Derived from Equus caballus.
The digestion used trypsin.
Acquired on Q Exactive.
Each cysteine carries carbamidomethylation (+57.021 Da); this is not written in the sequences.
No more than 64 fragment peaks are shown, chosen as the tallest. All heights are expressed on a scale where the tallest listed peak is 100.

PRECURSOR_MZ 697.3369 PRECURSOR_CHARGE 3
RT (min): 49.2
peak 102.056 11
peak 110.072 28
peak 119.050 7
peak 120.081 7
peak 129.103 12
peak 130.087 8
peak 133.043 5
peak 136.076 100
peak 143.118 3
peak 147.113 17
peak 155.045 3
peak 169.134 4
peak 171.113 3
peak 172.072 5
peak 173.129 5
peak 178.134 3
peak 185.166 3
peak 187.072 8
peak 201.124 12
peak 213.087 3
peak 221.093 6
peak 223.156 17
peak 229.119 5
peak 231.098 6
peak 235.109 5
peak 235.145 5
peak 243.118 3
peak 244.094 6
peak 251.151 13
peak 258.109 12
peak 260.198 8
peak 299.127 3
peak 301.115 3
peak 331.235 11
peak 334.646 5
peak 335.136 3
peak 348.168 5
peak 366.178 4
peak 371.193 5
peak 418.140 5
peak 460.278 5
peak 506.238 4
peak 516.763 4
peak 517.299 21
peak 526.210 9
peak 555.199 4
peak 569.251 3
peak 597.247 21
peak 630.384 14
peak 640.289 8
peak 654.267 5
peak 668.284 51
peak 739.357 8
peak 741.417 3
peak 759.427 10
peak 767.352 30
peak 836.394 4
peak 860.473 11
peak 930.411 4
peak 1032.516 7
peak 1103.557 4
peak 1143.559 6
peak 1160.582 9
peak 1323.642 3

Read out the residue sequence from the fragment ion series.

Precursor m/z = 697.3369, charge = 3+, neutral mass = 2088.989 Da.

y series from the C-terminal end, starting value H2O + H+ (19.018):
y1 147.113: +128.095 = K
y2 260.198: +113.085 = L/I
y3 331.235: +71.037 = A
y4 460.278: +129.043 = E
y5 517.299: +57.021 = G
y6 630.384: +113.085 = L/I
y7 759.427: +129.043 = E
y8 860.473: +101.046 = T
y10 1103.557: +243.084 = tentatively D + Q, or E + N, or G + W, order unknown
y11 1160.582: +57.025 = G
y12 1323.642: +163.060 = Y
Between the last y ion and the whole peptide (MH+): 766.35 = a gap (residues unknown)

b ladder, starting at 1.007 for a proton, read from the N-terminus:
b2 251.151: +250.144 = tentatively H + L/I, order unknown
b3 366.178: +115.027 = D
b4 526.210: +160.032 = C(+57.02)
b5 597.247: +71.037 = A
b6 668.284: +71.037 = A
b7 767.352: +99.068 = V
b8 930.411: +163.059 = Y

Together the steps give [250.144]DCAAVYG[243.084]TELGEALK, with each open stretch written as its mass. I and L are not distinguished.

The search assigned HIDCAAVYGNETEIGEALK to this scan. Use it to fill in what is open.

HI accounts for the 250.144 gap (calc. 250.143).
NE accounts for the 243.084 gap (calc. 243.086).
Calculated mass 2088.979 Da; observed 2088.989 Da.

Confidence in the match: 99%
Peak labels: 102.056 -> imm(E) | 110.072 -> imm(H) | 129.103 -> y1-H2O | 130.087 -> y1-NH3 | 133.043 -> imm(C(cam)) | 136.076 -> imm(Y) | 143.118 -> AV-CO internal | 147.113 -> y1 | 171.113 -> AV internal | 172.072 -> GN internal | 187.072 -> GE internal | 201.124 -> ID-CO internal | 213.087 -> ET-H2O internal | 221.093 -> YG internal | 223.156 -> a2 | 229.119 -> ID internal | 231.098 -> ET internal | 244.094 -> NE internal | 251.151 -> b2 | 258.109 -> GEA internal | 260.198 -> y2 | 299.127 -> b5^2 | 301.115 -> GNE internal | 331.235 -> y3 | 334.646 -> b6^2 | 335.136 -> YGN internal | 348.168 -> b3-H2O | 366.178 -> b3 | 371.193 -> IGEA internal | 418.140 -> DCAA internal | 460.278 -> y4 | 517.299 -> y5 | 526.210 -> b4 | 569.251 -> a5 | 597.247 -> b5 | 630.384 -> y6 | 640.289 -> a6 | 668.284 -> b6 | 739.357 -> a7 | 741.417 -> y7-H2O | 759.427 -> y7 | 767.352 -> b7 | 860.473 -> y8 | 930.411 -> b8 | 1103.557 -> y10 | 1143.559 -> y11-NH3 | 1160.582 -> y11 | 1323.642 -> y12